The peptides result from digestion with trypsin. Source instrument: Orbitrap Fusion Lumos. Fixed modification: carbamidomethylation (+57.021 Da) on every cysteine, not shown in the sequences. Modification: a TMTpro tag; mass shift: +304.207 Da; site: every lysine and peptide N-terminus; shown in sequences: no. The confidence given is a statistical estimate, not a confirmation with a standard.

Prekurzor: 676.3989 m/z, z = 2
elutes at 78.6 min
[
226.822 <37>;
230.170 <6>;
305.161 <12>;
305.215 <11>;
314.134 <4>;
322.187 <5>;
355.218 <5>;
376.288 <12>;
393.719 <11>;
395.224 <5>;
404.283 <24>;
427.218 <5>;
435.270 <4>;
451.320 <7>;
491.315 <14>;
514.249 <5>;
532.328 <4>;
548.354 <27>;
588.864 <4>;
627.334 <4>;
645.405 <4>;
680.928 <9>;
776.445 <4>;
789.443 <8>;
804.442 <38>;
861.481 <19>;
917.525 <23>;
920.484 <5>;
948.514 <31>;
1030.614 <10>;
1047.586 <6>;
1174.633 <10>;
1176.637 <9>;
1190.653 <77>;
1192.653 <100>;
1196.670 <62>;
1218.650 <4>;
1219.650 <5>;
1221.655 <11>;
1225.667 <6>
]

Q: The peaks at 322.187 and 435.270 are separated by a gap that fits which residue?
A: For a gap of 113.083, the match is leucine or isoleucine (L/I), with residue mass 113.084.

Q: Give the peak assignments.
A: [(305.161, "y2-NH3"), (305.215, "tag ion"), (314.134, "internal PSE"), (322.187, "y2"), (376.288, "a1"), (404.283, "b1"), (427.218, "internal PSEL"), (435.270, "y3"), (491.315, "b2"), (548.354, "y4"), (776.445, "a5"), (804.442, "b5"), (861.481, "y7"), (917.525, "b6"), (948.514, "y8"), (1030.614, "b7")]

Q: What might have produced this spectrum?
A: VSPSELLFR
Conf.: 99%
Competing matches: n/a